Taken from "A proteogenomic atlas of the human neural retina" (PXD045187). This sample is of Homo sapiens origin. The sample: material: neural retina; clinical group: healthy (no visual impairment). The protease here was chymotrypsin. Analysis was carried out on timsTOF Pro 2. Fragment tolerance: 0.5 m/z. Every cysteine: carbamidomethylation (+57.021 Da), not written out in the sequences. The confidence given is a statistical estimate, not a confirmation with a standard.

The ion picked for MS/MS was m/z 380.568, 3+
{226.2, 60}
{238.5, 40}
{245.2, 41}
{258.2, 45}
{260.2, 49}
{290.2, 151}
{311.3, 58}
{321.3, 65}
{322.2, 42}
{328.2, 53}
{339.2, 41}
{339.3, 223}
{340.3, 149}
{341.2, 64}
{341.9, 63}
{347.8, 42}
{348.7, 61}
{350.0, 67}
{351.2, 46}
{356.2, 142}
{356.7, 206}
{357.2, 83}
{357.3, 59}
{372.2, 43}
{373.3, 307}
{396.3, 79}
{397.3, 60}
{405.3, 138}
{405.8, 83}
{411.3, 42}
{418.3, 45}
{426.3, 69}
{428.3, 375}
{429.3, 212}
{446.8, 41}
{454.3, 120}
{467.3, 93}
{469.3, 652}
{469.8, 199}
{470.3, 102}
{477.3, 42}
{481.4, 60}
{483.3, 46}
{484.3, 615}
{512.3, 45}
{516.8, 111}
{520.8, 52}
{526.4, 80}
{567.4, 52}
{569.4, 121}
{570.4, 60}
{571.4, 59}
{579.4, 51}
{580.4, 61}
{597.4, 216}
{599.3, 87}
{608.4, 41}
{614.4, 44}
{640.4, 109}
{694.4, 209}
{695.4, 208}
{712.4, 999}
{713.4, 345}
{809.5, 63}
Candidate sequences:
1) ARQKLDPKIA	very strong
Calculated monoisotopic mass: 1138.6822 Da | Bonds covered: 6 of 9 | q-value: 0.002 | From protein: Triosephosphate isomerase (TPI1, P60174) | Protein's organism: Homo sapiens | Specificity: one end was not made by the enzyme | Order not fixed by the main ion series: A1-Q3, I9-A10
Assigned peaks: b5-H2O++ 290.2, a3 328.2, b3-NH3 339.3, b3 356.2, b6++ 356.7, b7++ 405.3, y4-NH3 411.3, y4 428.3, b4-NH3 467.3, b8++ 469.3, b4 484.3, b9-H2O++ 516.8, b5-H2O 579.4, b5 597.4, b6-H2O 694.4, b6 712.4, b6 isotope 713.4, b7 809.5